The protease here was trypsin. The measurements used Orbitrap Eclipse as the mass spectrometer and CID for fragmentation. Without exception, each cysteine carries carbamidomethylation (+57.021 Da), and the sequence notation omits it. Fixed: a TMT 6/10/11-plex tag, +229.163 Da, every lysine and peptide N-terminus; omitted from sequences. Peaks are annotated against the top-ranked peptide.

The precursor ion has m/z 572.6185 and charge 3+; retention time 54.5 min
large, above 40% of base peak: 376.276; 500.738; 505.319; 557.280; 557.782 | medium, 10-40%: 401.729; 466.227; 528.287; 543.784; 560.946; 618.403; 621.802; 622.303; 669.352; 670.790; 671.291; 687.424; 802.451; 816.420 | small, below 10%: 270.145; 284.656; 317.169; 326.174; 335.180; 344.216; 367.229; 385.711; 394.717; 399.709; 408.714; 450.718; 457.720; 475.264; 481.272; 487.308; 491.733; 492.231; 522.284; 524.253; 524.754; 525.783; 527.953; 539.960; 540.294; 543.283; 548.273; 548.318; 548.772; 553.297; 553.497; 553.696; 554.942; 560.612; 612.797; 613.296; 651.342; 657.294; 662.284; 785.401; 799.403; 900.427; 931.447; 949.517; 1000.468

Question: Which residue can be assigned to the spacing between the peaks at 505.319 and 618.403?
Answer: The interval measures 113.084 and matches leucine or isoleucine (L/I), residue mass 113.084.

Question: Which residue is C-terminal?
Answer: It is lysine (K).

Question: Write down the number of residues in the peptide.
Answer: A total of 10 residues.

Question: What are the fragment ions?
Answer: y1 +K = 376.276, y2 +E = 505.319, y3 +L = 618.403, y4 +S(ph) = 785.401, y5 +D = 900.427, y5++ = 450.718, y6++ +F = 524.253, b1 +H = 367.229, b2 +N = 481.272, b3++ +S = 284.656, b4 +T = 669.352, b4++ = 335.180, b5 +F = 816.420, b5++ = 408.714, b6 +D = 931.447, b6++ = 466.227, b9++ +S(ph)LE = 670.790, y2-H2O = 487.308, y4-H3PO4 = 687.424, y4-H3PO4++ = 344.216, y5-H3PO4 = 802.451, y5-H3PO4++ = 401.729, y6-H3PO4 = 949.517, y6-H3PO4++ = 475.264, y7-H3PO4++ = 525.783, b4-H2O = 651.342, b4-H2O++ = 326.174, b5-H2O++ = 399.709, b7-H3PO4 = 1000.468, b7-H3PO4++ = 500.738, b8-H3PO4++ = 557.280, b9-H3PO4++ = 621.802, prec-H3PO4+++ = 539.960, y6++ iso1 = 524.754, b8-H3PO4++ iso1 = 557.782

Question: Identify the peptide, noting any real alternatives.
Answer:
* HNSTFDS(ph)LEK, 99%

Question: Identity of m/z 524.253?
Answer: The ion y6++ gives the peak at m/z 524.253; it corresponds to the last 6 residues (FDSLEK), charge 2+.